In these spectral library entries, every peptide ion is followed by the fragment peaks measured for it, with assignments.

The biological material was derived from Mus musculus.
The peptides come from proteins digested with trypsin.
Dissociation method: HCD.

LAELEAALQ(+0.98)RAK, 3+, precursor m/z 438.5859
101.07 5
102.06 37 imm(E)
104.05 11
110.07 23
115.09 6 AA-CO internal
120.08 19
129.07 6
129.10 39 y1-H2O
130.07 18
130.09 29 y1-NH3
136.08 22
143.08 5 AA internal
147.11 29 y1
155.08 14
157.13 100 a2
159.09 16
169.13 8
173.09 42 AE-CO internal
185.13 50 b2
197.13 45
201.09 79 AE internal
215.14 97 EL-CO internal
218.15 14 y2
223.11 5
225.12 23 EL-H2O internal
226.12 6
243.13 48 EL internal
246.16 6
272.12 7 EAA internal
294.18 7
308.69 10 y5^2
314.17 39 b3
326.17 5
328.18 9
354.17 19 ELE-H2O internal
372.18 7 ELE internal
374.25 21 y3
375.20 7
379.73 9 y7^2
425.20 11
435.25 25 y8-H2O^2
443.21 7 AELE internal
444.25 12 y8^2
449.25 21
485.28 6 y4-H2O
486.27 6 y4-NH3
488.28 8
500.80 8 y9^2
503.29 37 y4
541.31 6
556.31 7
559.32 13
616.38 57 y5
630.36 13
670.39 5 y6-NH3
686.43 5
687.41 66 y6
741.43 9 y7-NH3
757.47 7
758.45 79 y7
759.40 6
869.48 13 y8-H2O
887.49 59 y8
1000.58 10 y9
Conf.: very high